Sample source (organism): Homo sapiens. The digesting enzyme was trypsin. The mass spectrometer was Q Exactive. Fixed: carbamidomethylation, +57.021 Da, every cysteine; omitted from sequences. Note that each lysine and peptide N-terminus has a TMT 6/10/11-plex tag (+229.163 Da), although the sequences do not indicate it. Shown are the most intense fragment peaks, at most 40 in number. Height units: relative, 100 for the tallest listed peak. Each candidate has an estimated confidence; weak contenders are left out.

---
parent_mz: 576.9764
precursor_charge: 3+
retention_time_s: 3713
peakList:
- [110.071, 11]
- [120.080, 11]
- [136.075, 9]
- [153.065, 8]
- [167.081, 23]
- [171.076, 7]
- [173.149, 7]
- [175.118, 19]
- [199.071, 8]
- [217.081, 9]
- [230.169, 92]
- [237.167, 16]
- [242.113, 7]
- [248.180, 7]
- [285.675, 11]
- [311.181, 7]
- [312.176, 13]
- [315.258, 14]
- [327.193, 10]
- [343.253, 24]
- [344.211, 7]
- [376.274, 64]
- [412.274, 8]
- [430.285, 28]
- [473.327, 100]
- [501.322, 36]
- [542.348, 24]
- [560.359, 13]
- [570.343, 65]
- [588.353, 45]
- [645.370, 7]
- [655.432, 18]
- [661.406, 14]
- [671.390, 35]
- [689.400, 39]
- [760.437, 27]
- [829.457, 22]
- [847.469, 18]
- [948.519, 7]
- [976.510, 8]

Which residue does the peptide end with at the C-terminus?
Lysine [K].

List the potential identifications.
{"LSASTASELS(+79.97)PK": "99%"}

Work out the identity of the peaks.
376.274 (y1) | 473.327 (y2) | 237.167 (y2++) | 343.253 (b1) | 430.285 (b2) | 501.322 (b3) | 588.353 (b4) | 689.400 (b5) | 760.437 (b6) | 847.469 (b7) | 976.510 (b8) | 542.348 (y3-H3PO4) | 655.432 (y4-H3PO4) | 412.274 (b2-H2O) | 570.343 (b4-H2O) | 671.390 (b5-H2O) | 829.457 (b7-H2O) | 315.258 (a1) | 560.359 (a4) | 661.406 (a5) | 948.519 (a8) | 199.071 (internal SE-H2O) | 217.081 (internal SE) | 230.169 (tag ion)

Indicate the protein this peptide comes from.
MAP7 domain-containing protein 1 (MAP7D1, Q3KQU3), residues 451 to 462.